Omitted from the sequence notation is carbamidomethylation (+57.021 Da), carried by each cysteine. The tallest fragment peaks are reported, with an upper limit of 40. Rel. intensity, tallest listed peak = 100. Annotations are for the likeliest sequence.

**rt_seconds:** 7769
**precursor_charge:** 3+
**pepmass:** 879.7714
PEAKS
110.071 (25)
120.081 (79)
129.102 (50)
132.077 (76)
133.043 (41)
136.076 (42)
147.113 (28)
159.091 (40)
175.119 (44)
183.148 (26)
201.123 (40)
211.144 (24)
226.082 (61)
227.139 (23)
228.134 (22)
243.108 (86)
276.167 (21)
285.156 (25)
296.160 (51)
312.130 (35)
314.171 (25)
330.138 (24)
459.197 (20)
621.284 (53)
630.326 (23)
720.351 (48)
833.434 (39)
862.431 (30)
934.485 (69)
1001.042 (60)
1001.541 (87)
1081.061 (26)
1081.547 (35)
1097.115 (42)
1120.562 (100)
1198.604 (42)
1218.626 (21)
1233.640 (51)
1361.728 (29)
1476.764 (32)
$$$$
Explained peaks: 120.081 Imm-F; 133.043 Imm-C(cam); 159.091 Imm-W; 175.119 y1; 201.123 int(TV); 226.082 b2-NH3; 228.134 int(NL); 243.108 b2; 276.167 y2; 312.130 b3-H2O; 330.138 b3; 459.197 b4-H2O; 621.284 y5; 720.351 y6; 833.434 y7; 934.485 y8; 1001.042 y17++; 1001.541 y17++ M+1; 1081.061 y18++; 1120.562 y9; 1233.640 y10; 1361.728 y11; 1476.764 y12
Potential peptides: {"NQSFCPTVNLDKLWTLVSEQ[Deamidated]TR": "fairly high, 95%"}
Modifications: deamidation on Q20; Chemical formula: C115H181N31O38S; Theoretical neutral mass: 2636.2905 Da; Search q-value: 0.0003; Protein match: Large ribosomal subunit protein uL15 (Rpl27a, P14115); Taxon: Mus musculus; Residues whose order the peaks leave open: N1-Q2, P6-L10, S18-Q20

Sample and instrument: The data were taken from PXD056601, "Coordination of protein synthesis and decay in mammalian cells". Source species: Mus musculus. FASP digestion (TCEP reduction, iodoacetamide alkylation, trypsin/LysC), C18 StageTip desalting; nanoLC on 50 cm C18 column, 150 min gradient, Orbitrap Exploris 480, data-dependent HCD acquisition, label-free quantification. Proteolysis: trypsin. Measured on Orbitrap Exploris 480 (HCD).